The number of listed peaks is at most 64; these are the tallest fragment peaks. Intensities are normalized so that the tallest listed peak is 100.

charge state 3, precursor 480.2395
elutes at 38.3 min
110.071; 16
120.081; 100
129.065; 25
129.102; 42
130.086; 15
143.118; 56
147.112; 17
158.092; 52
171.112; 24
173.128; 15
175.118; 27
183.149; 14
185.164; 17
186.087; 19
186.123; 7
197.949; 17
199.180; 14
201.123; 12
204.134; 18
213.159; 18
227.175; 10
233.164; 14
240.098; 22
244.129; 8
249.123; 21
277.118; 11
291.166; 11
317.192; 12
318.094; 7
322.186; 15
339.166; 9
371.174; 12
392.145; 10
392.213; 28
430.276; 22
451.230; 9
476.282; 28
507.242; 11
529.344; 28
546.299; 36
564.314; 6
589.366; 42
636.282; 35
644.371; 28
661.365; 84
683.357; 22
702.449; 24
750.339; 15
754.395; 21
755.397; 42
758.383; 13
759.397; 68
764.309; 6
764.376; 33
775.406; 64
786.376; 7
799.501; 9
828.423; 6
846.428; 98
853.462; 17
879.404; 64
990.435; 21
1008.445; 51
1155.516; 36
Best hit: IGLFEDKEDTSGK
Confidence: secure
Modified residues: none
Calculated mass: 1437.6987 Da
Intensity explained: 35%
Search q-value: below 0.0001
Precursor neutral mass: 1437.697 Da
Order taken from the database: I1-G2
Fragment assignments:
* 120.081 = imm F
* 129.102 = y1-H2O+
* 130.086 = y1-NH3+
* 143.118 = a2+
* 147.112 = y1+
* 171.112 = b2+
* 186.123 = y2-H2O+
* 204.134 = y2+
* 291.166 = y3+
* 392.145 = internal-FED
* 392.213 = y4+
* 507.242 = y5+
* 636.282 = y6+
* 764.376 = y7+
* 879.404 = y8+
* 990.435 = y9-H2O+
* 1008.445 = y9+
* 1155.516 = y10+
Probably mixed in: C[+57.0215]PILTVTR [z=2] - y1+ 175.118, b3+ 371.174, y4+ 476.282, y5+ 589.366, y6+ 702.449, y7+ 799.501

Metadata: Organism: Schistosoma mansoni. Conditions of this sample: material: esophageal fragment of adult worm; time: adult, 45 days after mouse infection. The protease used was trypsin. The experiment used Q Exactive HF as its mass spectrometer.